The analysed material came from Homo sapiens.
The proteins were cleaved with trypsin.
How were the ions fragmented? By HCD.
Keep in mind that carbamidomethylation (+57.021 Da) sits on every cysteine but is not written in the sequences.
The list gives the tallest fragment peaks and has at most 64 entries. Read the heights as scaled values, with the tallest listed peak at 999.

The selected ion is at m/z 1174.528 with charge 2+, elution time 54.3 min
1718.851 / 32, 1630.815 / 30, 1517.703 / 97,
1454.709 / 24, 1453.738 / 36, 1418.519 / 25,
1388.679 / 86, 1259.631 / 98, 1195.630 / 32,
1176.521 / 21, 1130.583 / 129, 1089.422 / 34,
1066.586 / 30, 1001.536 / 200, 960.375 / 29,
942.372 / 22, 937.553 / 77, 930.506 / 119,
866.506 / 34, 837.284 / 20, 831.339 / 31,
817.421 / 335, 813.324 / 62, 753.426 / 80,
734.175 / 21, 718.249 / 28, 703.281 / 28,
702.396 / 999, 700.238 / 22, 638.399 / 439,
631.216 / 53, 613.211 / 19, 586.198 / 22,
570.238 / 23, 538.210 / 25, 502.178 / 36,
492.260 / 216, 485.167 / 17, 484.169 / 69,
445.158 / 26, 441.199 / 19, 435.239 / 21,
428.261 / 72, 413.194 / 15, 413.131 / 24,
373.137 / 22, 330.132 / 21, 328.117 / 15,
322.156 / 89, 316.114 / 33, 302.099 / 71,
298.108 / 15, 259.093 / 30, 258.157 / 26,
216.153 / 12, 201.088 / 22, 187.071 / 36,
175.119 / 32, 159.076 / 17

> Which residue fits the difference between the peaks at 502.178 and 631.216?
With a residue mass of 129.043, glutamate (E) matches the gap of 129.038.

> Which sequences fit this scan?
GEDAEESLEEEEALDPLGIM[+15.9949]R [99%]

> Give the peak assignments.
y6 = 702.396; y6-CH4SO = 638.399; y7 = 817.421; y4 = 492.260; y9 = 1001.536; y10 = 1130.583; y8 = 930.506; y11 = 1259.631; y13 = 1517.703; y2 = 322.156; y12 = 1388.679; y7-CH4SO = 753.426; y9-CH4SO = 937.553; y4-CH4SO = 428.261; b3 = 302.099; b5-H2O = 484.169; b8-H2O = 813.324; b6 = 631.216; b2 = 187.071; b5 = 502.178; y8-CH4SO = 866.506; b10 = 1089.422; internal-EDA = 316.114; y11-CH4SO = 1195.630; y1 = 175.119; b8 = 831.339; internal-EE = 259.093; y10-CH4SO = 1066.586; y14 = 1630.815; b9 = 960.375; b7 = 718.249; internal-EDAE = 445.158; y2-CH4SO = 258.157; b13 = 1418.519; internal-AE = 201.088; b4 = 373.137; b9-H2O = 942.372; b7-H2O = 700.238; internal-AEE = 330.132; y3 = 435.239; b6-H2O = 613.211; a2 = 159.076